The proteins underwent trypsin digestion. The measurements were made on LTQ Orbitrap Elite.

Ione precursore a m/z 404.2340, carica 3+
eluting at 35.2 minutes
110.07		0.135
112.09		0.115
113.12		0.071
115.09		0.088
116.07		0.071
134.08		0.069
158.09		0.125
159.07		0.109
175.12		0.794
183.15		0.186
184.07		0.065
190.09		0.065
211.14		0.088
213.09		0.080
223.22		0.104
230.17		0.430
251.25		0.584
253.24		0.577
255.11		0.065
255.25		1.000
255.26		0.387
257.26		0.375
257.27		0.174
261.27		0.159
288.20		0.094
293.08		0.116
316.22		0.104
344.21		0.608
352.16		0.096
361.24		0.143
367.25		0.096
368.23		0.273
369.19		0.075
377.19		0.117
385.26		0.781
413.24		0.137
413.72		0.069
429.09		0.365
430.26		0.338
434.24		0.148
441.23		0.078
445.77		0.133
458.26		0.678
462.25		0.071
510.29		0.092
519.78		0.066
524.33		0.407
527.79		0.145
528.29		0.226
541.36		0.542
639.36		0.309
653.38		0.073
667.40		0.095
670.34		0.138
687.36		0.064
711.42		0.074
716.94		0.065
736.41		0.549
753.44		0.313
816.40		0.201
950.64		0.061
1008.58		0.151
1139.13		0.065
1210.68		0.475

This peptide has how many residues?
It contains 8 residues.

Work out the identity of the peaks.
175.12 y1+, 288.20 y2+, 385.26 y3+, 541.36 y4+, 753.44 y6+, 434.24 y7++, 344.21 b1+, 458.26 b2+, 670.34 b4+, 413.72 b5++, 462.25 b6++, 158.09 y1-NH3+, 367.25 y3-H2O+, 368.23 y3-NH3+, 524.33 y4-NH3+, 639.36 y5-NH3+, 736.41 y6-NH3+, 441.23 b2-NH3+, 316.22 a1+, 430.26 a2+, 1210.68 parent+, 183.15 int(PI-CO), 211.14 int(PI), 213.09 int(PD), 369.19 int(PDR), 112.09 immonium R-NH3, 230.17 intact tag

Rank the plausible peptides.
(+229.16)-NNPDRPIR
Assignment confidence: 99%

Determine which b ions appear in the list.
b1, b2, b4, b5 and b6.